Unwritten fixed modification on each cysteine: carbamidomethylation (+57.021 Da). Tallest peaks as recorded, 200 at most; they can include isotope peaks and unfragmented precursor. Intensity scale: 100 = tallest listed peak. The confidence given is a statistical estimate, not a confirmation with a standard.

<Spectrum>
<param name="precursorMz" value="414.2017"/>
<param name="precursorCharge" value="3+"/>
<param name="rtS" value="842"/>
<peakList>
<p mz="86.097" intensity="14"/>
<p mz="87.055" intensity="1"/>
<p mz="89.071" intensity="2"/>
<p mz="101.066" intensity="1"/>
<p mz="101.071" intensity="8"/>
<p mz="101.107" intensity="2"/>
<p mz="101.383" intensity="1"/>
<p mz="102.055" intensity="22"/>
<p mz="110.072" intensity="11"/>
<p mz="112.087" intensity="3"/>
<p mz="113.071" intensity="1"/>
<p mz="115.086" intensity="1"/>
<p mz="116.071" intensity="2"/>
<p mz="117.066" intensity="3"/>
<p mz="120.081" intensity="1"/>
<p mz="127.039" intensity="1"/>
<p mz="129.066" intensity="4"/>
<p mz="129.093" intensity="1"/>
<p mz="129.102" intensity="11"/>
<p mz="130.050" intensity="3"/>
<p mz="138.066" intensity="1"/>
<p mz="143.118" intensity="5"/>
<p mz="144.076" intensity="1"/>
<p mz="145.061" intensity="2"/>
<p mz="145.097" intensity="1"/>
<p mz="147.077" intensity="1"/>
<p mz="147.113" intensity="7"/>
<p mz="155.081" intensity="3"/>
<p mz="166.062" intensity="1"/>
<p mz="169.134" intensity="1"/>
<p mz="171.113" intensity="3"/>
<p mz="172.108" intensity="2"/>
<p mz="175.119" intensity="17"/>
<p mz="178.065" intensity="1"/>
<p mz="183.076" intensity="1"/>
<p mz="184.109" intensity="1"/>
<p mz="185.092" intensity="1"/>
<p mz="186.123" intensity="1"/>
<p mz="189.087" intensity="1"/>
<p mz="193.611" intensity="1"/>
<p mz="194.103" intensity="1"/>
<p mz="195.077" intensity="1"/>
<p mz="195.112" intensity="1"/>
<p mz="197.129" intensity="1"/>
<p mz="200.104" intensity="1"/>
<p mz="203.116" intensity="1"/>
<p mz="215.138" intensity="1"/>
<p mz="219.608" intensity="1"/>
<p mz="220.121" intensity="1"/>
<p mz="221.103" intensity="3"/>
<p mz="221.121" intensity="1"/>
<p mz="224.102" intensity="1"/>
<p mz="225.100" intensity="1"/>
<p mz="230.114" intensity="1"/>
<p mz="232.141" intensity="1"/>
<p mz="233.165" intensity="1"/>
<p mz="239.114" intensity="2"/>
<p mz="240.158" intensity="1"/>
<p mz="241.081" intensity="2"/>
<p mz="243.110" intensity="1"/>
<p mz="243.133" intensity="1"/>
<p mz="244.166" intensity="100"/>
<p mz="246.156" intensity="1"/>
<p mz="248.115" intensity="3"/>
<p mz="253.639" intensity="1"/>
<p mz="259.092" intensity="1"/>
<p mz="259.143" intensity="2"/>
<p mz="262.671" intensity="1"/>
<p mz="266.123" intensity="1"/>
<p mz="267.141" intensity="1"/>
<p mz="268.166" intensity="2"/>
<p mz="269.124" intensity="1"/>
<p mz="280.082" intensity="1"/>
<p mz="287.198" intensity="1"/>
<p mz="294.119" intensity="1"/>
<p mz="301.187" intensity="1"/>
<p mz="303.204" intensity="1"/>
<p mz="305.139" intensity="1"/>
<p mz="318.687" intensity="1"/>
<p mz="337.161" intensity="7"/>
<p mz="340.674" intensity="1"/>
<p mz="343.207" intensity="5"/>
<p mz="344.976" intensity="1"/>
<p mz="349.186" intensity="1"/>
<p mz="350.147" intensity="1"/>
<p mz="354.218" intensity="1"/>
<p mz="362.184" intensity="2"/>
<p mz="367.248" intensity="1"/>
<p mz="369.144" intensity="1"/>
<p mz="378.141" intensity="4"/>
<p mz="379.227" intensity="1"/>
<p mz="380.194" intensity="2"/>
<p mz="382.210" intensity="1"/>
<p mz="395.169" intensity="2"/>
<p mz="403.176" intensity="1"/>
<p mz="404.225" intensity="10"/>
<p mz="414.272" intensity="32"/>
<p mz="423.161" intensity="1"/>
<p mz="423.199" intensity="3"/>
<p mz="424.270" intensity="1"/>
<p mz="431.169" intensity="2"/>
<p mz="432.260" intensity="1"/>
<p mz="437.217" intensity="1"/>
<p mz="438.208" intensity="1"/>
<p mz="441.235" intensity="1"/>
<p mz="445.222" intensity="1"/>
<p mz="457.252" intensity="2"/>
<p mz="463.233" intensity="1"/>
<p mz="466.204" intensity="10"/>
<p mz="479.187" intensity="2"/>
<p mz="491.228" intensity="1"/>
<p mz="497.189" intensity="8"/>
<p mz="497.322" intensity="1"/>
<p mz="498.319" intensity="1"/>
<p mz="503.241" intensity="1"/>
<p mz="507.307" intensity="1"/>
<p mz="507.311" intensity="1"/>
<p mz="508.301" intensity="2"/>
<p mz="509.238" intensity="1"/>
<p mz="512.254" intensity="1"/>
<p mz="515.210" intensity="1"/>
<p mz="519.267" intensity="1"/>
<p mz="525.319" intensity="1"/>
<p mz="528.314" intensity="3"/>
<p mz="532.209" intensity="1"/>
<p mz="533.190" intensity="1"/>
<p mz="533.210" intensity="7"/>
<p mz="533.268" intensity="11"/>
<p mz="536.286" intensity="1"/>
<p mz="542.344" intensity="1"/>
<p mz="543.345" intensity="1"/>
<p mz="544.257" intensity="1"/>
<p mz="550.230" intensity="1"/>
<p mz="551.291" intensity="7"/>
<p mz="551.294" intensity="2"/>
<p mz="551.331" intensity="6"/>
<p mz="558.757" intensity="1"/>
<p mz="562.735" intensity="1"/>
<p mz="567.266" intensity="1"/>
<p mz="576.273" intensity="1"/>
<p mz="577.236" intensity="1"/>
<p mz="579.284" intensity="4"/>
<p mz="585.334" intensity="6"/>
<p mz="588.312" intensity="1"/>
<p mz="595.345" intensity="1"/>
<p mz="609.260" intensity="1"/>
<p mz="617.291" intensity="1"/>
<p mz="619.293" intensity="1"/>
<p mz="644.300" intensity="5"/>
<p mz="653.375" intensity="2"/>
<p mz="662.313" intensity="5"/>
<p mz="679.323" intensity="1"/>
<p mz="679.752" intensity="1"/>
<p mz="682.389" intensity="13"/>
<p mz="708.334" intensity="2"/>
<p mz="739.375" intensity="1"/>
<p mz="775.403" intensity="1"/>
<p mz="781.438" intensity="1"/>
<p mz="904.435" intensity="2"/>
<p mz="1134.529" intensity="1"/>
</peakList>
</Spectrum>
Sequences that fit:
1. AQHELEEQTR 99%
Mods: none
Formula: C50H81N17O20
Calculated mass: 1239.5844 Da
Intensity explained: 30%
Bonds covered: 7 of 9
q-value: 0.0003
Taxon: Canis lupus
Measured neutral mass: 1239.583 Da
What each peak is: Imm-L/I (86.10), Imm-Q (101.07), Imm-E (102.06), Imm-H (110.07), Imm-R-NH3 (112.09), a2 (172.11), y1 (175.12), b2-NH3 (183.08), y3-H2O^2+ (193.61), y3-NH3^2+ (194.10), b2 (200.10), y2-NH3 (259.14), b3 (337.16), int(HEL-H2O) (362.18), int(HEL) (380.19), int(QHE) (395.17), y3 (404.23), a4 (438.21), b4 (466.20), int(HELE) (509.24), y4 (533.27), a5 (551.29), y9-H2O^2+ (576.27), b5 (579.28), y5-H2O (644.30), y5 (662.31), b6 (708.33), y7 (904.44)
Likely co-fragmented peptide: RPLGTQQNPAR (3+, m/z 413.23): y2 (246.16), y3 (343.21), b3 (367.25), y4 (457.25), b6 (653.38)

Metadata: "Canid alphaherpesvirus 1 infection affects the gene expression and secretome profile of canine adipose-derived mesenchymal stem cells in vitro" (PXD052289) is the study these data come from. This one is from Canis lupus familiaris. Conditioned DMEM low glucose collected 48 h after infection (MOI 0.5) or mock; DTT/iodoacetamide, TCA/deoxycholate precipitation, trypsin digestion; EASY-nLC 1200 2 h gradient, Q Exactive Plus DDA top12; spectral counting. Sample details: material: secretome (conditioned medium) of adipose-derived mesenchymal stem cells; medium: DMEM low glucose. The peptides come from proteins digested with trypsin. The mass spectrometer used for acquisition was Q Exactive Plus.